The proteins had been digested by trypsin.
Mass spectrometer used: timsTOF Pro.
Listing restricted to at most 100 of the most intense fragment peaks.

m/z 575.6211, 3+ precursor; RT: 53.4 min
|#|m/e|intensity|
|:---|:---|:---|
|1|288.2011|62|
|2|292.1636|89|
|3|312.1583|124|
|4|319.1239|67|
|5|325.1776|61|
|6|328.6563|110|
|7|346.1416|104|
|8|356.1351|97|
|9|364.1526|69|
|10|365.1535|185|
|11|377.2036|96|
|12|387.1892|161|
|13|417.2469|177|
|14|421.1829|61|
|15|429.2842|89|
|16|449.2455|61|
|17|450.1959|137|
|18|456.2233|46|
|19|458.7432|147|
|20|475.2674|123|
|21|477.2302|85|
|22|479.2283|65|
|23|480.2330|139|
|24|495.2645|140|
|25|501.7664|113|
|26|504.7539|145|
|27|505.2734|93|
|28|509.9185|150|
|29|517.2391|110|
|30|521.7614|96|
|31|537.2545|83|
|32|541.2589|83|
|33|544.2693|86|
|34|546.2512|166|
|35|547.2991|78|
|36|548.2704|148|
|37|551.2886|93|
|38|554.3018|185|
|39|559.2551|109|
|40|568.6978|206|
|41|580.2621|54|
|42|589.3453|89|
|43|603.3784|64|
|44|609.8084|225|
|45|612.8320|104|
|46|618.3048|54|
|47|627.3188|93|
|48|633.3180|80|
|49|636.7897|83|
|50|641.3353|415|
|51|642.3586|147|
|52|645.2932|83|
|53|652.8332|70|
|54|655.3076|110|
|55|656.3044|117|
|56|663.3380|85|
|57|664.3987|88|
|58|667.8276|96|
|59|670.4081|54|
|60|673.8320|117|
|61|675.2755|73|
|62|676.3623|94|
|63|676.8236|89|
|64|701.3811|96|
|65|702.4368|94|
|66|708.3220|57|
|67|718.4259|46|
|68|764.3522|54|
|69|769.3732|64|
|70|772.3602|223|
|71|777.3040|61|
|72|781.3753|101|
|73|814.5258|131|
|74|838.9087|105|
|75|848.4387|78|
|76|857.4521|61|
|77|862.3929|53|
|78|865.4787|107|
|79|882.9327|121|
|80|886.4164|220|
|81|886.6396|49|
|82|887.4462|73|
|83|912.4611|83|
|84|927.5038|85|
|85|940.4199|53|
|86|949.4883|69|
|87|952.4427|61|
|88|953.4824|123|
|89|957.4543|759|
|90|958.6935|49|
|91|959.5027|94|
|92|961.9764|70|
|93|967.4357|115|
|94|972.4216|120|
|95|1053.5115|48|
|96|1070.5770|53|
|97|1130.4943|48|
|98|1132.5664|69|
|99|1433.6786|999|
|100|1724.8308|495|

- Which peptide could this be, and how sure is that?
  YKSEFLANMSHELR
How sure: high

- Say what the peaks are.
  288.2011 -> y2, 292.1636 -> b2, 356.1351 -> internal-MSH, 417.2469 -> y3, 477.2302 -> internal-SEFL, 479.2283 -> y8^2+, 554.3018 -> y4, 641.3353 -> y5, 655.3076 -> b5, 673.8320 -> y11^2+, 886.4164 -> y7, 940.4199 -> y8-NH3, 953.4824 -> b8, 957.4543 -> y8, 1053.5115 -> y9-NH3, 1433.6786 -> y12, 1724.8308 -> parent

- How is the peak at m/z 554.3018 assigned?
  mz=554.3018; ion=y4; description=the last 4 residues (HELR), charge 1+